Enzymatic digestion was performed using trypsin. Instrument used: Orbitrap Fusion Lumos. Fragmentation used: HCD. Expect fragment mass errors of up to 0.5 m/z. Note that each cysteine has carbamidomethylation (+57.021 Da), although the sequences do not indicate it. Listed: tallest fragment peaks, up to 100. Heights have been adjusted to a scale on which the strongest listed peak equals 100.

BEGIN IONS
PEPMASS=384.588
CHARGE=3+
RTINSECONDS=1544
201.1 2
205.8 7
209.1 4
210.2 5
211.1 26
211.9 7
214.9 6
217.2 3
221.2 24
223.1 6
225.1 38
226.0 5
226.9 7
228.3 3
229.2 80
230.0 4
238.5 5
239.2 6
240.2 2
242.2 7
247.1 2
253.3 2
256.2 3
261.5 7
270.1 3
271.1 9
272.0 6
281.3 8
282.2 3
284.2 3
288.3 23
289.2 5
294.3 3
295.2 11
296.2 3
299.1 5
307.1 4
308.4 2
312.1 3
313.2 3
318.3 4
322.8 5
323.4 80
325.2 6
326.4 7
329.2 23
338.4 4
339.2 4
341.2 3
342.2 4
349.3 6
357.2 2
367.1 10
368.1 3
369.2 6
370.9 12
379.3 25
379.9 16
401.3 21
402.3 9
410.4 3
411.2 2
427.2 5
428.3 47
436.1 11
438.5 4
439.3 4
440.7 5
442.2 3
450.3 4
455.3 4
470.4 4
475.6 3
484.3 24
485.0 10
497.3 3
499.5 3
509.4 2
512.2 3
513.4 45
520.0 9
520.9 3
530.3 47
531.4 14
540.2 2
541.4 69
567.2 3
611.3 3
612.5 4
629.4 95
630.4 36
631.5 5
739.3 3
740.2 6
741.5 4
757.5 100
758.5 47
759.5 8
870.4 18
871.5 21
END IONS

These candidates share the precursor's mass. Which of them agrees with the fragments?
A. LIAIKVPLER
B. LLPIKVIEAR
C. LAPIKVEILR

Final answer: C, LAPIKVEILR.

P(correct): 99%
Fragment matches: 271.1: y2-17, 288.3: y2, 323.4: y8^3, 379.3: y6^2, 401.3: y3, 436.1: y7^2, 484.3: y8^2, 520.0: y9^2, 530.3: y4, 531.4: y4 M+1, 629.4: y5, 630.4: y5 M+1, 757.5: y6, 758.5: y6 M+1, 870.4: y7